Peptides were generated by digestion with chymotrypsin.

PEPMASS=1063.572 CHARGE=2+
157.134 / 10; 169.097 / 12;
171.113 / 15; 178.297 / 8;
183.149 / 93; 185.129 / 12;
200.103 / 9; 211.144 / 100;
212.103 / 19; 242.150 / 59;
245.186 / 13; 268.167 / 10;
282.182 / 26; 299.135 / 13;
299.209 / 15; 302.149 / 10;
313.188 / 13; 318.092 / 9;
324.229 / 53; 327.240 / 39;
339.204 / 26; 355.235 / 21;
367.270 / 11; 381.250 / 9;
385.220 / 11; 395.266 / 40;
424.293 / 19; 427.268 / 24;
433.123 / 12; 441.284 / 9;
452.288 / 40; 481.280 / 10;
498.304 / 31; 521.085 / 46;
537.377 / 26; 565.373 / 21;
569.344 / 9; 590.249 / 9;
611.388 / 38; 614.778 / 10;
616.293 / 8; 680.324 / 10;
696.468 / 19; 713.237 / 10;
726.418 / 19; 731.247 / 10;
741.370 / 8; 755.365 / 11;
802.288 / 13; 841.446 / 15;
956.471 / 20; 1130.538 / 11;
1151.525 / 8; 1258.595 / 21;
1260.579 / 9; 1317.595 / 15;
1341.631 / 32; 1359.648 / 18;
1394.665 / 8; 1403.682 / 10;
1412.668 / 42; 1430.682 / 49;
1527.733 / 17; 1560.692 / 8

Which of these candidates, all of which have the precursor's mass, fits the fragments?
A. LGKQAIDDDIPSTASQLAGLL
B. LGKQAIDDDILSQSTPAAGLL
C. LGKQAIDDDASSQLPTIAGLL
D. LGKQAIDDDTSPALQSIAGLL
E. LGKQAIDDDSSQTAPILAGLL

The peptide is LGKQAIDDDSSQTAPILAGLL (E).

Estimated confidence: high
Matched peaks:
245.186	y2
696.468	y7
171.113	b2
299.209	b3
427.268	b4
498.304	b5
611.388	b6
726.418	b7
841.446	b8
956.471	b9
1130.538	b11
1258.595	b12
1359.648	b13
680.324	b13^2+
1430.682	b14
1527.733	b15
355.235	y4-H2O
282.182	b3-NH3
481.280	b5-NH3
1341.631	b13-H2O
1412.668	b14-H2O
755.365	b15-H2O^2+
242.150	int(LAG)
313.188	int(QAI)
318.092	int(DDS)
324.229	int(PIL)
385.220	int(GKQA)
395.266	int(APIL)
433.123	int(DDDS)
441.284	int(KQAI)
452.288	int(PILAG)
565.373	int(PILAGL)